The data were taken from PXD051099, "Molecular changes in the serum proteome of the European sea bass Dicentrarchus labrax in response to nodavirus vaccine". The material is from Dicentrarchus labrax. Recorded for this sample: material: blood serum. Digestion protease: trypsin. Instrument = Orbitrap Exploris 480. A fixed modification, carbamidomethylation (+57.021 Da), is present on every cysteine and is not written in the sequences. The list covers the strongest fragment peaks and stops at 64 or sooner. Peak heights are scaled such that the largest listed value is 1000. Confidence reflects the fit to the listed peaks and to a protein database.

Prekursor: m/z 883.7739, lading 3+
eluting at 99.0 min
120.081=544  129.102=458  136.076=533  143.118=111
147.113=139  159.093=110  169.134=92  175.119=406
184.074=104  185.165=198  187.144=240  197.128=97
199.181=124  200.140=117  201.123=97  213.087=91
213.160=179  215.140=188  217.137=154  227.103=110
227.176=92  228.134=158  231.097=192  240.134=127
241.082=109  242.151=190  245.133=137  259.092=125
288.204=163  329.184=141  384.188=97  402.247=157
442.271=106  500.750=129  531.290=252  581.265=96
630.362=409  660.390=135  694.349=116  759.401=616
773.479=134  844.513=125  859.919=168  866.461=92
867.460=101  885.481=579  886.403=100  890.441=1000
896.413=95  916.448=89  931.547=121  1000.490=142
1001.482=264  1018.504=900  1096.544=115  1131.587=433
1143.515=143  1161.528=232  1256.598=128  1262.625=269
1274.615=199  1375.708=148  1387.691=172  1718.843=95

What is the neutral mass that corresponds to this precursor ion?
2648.300 Da, which is the difference m/z − 1.00728 multiplied by 3.

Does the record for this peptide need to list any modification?
No, none to report.

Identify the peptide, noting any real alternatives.
EESNTELTKEILMLQMEVENLR (99%)

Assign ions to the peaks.
y1: 175.119
y2: 288.204
y3: 402.247
y4: 531.290
y5: 630.362
y6: 759.401
y7: 890.441
y8: 1018.504
y9: 1131.587
y10: 1262.625
y11: 1375.708
b2: 259.092
b10: 1161.528
b10^2+: 581.265
b11: 1274.615
b12: 1387.691
b12^2+: 694.349
y8-H2O: 1000.490
y8-NH3: 1001.482
y8-H2O^2+: 500.750
b2-H2O: 241.082
b10-H2O: 1143.515
b11-H2O: 1256.598
a2: 231.097
int LT-CO: 187.144
int LT-H2O: 197.128
int IL-CO: 199.181
int NL-CO: 200.140
int LT: 215.140
int LM-CO: 217.137
int IL: 227.176
int NL: 228.134
int LQ: 242.151
int LM: 245.133

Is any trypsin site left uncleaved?
Count: 1. Location: after K9.

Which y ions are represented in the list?
y1, y2, y3, y4, y5, y6, y7, y8, y9, y10 and y11.

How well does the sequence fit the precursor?
Error in ppm: -1.5 (calculated m/z 883.7752).

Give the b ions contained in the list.
b2, b10, b11 and b12.